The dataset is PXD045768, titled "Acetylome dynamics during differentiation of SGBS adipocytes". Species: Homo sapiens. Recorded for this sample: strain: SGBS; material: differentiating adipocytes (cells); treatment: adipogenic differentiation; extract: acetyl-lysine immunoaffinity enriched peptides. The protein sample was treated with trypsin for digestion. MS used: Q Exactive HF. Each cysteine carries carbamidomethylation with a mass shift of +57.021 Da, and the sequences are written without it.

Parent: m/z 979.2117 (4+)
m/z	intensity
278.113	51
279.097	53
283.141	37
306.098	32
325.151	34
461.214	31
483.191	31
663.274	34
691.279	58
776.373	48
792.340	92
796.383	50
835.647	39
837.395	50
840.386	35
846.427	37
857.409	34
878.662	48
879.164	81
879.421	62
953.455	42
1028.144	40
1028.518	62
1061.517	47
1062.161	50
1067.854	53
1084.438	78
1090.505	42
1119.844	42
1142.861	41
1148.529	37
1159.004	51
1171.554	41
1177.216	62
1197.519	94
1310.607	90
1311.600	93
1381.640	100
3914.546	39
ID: DYFGAHTYELLAKPGQFIHTNWTGHGGTVSSSSYNA
Certainty: possible
Annotation: b(2)+ 279.10; internal PGQ 283.14; b(4)+ 483.19; b(6)+ 691.28; b(7)+ 792.34; b(9)+ 1084.44; b(10)+ 1197.52; b(11)+ 1310.61; b(11)+ 13C 1311.60; b(12)+ 1381.64